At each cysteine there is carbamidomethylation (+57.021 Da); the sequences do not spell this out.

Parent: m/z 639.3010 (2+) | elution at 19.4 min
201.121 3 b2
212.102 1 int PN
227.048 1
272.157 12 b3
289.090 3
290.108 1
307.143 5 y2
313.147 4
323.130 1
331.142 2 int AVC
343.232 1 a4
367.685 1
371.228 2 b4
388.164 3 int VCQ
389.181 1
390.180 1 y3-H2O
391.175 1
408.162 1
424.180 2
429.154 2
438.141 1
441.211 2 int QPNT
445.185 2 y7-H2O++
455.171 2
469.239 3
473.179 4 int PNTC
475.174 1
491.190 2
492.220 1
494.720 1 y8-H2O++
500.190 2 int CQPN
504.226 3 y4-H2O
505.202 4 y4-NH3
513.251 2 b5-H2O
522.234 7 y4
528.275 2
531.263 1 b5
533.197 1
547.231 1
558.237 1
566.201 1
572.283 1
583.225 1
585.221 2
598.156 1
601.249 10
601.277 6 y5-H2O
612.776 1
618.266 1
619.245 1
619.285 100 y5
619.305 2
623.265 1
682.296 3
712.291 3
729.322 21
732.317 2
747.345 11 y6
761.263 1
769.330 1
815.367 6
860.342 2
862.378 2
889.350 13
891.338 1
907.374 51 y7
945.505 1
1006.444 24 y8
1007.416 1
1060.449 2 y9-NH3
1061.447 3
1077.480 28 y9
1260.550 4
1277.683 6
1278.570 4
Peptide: SLAVCQPNTCK - high, 99%
Modifications: only the fixed ones
Elemental formula: C51H88N16O18S2
Calculated monoisotopic mass: 1276.5904 Da
Mass error: -2.3 ppm
Explained intensity: 68%
Backbone bonds with an ion: 7 of 10
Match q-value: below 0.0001
Source protein: trypsin (habp2, A0A674DU05)
Neutral mass: 1276.587 Da
Residues whose order the peaks leave open: S1-L2, N8-T9, C10-K11

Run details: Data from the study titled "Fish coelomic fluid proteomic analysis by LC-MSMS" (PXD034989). Proteins were subjected to digestion with trypsin. The data come from timsTOF Pro.